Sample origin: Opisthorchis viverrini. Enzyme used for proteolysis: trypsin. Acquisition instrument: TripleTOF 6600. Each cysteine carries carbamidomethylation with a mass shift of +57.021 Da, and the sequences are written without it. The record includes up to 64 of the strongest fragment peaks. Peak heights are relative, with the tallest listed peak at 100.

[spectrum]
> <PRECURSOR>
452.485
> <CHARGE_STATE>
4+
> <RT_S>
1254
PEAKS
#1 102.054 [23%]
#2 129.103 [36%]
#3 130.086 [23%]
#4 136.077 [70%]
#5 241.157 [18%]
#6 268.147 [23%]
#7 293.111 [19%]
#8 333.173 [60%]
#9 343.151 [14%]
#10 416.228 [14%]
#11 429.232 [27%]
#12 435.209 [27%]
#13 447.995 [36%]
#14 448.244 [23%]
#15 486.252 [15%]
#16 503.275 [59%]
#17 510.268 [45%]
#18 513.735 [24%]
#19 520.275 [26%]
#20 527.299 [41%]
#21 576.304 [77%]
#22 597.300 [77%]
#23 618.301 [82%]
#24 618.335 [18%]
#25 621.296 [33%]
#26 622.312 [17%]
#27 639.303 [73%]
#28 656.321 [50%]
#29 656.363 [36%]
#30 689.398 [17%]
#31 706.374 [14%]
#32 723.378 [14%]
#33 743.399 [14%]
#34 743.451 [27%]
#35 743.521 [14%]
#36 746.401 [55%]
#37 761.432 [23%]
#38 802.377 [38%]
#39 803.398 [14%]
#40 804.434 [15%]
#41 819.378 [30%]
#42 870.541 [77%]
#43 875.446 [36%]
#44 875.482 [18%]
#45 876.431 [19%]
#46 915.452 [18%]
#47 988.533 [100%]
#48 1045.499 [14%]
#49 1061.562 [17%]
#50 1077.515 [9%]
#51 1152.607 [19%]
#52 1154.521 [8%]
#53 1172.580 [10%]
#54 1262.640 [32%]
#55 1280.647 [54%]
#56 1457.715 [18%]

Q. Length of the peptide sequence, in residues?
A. 15 residues.

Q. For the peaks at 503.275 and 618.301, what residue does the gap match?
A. The gap is 115.026, which matches aspartate (D), residue mass 115.027.

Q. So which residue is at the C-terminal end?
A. Lysine, K.

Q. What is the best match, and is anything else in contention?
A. QRIEEYLEKDGLGEK [firm, 99%]

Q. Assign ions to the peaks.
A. 333.17: y3+ +GEK, 503.28: y5+ +GL, 618.30: y6+ +D, 746.40: y7+ +K, 875.45: y8+ +E, 988.53: y9+ +L, 576.30: y10++ +Y, 1280.65: y11+ +E, 527.30: b4+, 129.10: y1-H2O+, 130.09: y1-NH3+, 429.23: y4-NH3+, 486.25: y5-NH3+, 1262.64: y11-H2O+, 510.27: b4-NH3+, 639.30: b5-NH3+, 802.38: b6-NH3+, 915.45: b7-NH3+, 1172.58: b9-NH3+, 1457.72: b12-NH3+, 293.11: int(EY), 102.05: imm(E), 136.08: imm(Y)

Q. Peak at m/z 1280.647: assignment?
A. The identity of the m/z 1280.647 peak is y11+: the last 11 residues (EYLEKDGLGEK), charge 1+.

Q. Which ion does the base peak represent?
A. That peak, m/z 988.533, is y9+: the last 9 residues (LEKDGLGEK), charge 1+.

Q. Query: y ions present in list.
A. y3, y5, y6, y7, y8, y9, y10 and y11.

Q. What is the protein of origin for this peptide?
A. Uncharacterized protein (T265_13308, A0A075AHD4), residues 166 to 180.